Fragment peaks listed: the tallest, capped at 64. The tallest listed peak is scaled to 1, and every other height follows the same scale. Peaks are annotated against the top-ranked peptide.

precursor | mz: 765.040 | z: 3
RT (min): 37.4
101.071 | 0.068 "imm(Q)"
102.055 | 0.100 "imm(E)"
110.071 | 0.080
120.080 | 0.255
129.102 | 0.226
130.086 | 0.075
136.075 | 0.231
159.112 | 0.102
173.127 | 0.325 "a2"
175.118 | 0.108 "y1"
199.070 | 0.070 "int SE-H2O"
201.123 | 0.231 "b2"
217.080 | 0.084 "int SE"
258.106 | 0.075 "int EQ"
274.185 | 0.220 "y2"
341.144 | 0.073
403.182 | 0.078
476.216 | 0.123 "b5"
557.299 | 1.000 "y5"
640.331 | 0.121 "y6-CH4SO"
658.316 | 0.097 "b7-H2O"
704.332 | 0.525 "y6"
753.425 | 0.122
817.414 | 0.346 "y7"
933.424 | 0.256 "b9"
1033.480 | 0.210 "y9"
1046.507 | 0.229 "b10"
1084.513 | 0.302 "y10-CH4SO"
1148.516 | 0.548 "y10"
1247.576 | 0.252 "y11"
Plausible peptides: {"TVM(+15.99)GASLEQLVDSEIM(+15.99)PGEVR": "99%"}
Intensity explained: 81%
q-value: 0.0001
Source protein: Na(+)-translocating NADH-quinone reductase subunit A (nqrA, Q9KPS1)
Location: 277-297
Taxon: Vibrio cholerae
Neutral mass: 2292.098 Da

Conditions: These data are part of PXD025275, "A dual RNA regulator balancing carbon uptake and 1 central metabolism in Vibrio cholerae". This one is from Vibrio cholerae O1 biovar El Tor str. N16961. Experimental condition: material: cell lysate immunoprecipitate; genotype: wild type with SPA-tagged vcdP over-expression plasmid; treatment: anti-FLAG pull-down; medium: LB; time: mid-log phase. Protein digestion was performed with trypsin. Precursors were fragmented using HCD; instrument: Q Exactive Plus.